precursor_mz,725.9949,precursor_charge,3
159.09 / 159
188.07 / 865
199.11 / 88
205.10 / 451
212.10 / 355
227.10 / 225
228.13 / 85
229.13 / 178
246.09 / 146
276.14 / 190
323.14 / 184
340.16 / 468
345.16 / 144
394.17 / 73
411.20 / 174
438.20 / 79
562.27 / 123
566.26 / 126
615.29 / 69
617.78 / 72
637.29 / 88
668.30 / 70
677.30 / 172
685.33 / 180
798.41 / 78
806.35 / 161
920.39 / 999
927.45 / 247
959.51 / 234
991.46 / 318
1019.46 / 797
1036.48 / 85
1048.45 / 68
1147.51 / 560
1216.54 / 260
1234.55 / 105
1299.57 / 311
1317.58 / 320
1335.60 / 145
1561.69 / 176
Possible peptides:
* VSTHHDENVQSTPEPNQAW (very strong, 99%)
PTMs: none | Error: +0.5 ppm | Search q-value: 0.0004 | Peptide ends: one end was not made by the enzyme
What each peak is: 205.10 y1+, 276.14 y2+, 615.29 y5+, 562.27 b5+, 677.30 b6+, 806.35 b7+, 920.39 b8+, 1019.46 b9+, 1147.51 b10+, 1234.55 b11+, 617.78 b11++, 1335.60 b12+, 668.30 b12++, 1561.69 b14+, 1216.54 b11-H2O+, 1317.58 b12-H2O+, 991.46 a9+, 199.11 internal TP, 212.10 internal PN, 227.10 internal PE, 228.13 internal VQ, 340.16 internal PNQ, 411.20 internal PNQA, 438.20 internal PEPN, 566.26 internal PEPNQ, 637.29 internal PEPNQA, 159.09 imm. W

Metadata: Species: Caenorhabditis elegans. Conditions of this sample: strain: syp-4::ha(ie29); gfp::cosa-1(meIs8); genotype: HA-tagged SYP-4, GFP-tagged COSA-1; material: meiotic nuclei from germline; time: young adult (48 hours after L1); medium: peptone-enriched nematode growth medium with E. coli OP50; treatment: bait: anti-HA antibody (SYP-4::HA); extract: anti-HA immunoprecipitation, in-gel digestion. Digestion protease: chymotrypsin.